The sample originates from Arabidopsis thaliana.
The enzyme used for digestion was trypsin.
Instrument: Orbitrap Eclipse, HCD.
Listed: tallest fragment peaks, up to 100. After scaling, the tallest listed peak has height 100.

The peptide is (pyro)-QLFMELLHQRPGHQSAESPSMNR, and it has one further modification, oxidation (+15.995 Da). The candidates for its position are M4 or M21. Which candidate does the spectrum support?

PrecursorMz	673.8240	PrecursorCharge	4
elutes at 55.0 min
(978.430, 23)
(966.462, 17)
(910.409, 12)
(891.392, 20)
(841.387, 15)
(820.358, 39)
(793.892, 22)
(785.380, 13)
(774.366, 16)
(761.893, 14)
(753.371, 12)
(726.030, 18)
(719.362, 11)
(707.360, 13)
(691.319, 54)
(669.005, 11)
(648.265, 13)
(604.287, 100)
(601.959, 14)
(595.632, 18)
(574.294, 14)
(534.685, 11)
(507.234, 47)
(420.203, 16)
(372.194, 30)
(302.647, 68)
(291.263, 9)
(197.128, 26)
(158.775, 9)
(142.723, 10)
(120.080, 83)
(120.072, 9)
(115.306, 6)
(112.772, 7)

On the basis of y5²⁺ at 302.647, y5 at 604.287 and y6 at 691.319, the site that fits is M4, not M21. Position of the modification: M4. Written out: (pyro)-QLFM(ox)ELLHQRPGHQSAESPSMNR.

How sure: high, 99%
Assigned peaks: y3 420.203 | y4 507.234 | y5 604.287 | y5²⁺ 302.647 | y6 691.319 | y7 820.358 | y8 891.392 | y9 978.430 | y15²⁺ 841.387 | y17²⁺ 966.462 | y20³⁺ 774.366 | b3 372.194 | b5 648.265 | b13²⁺ 793.892 | b13-NH3²⁺ 785.380 | a2 197.128 | imm(F) 120.080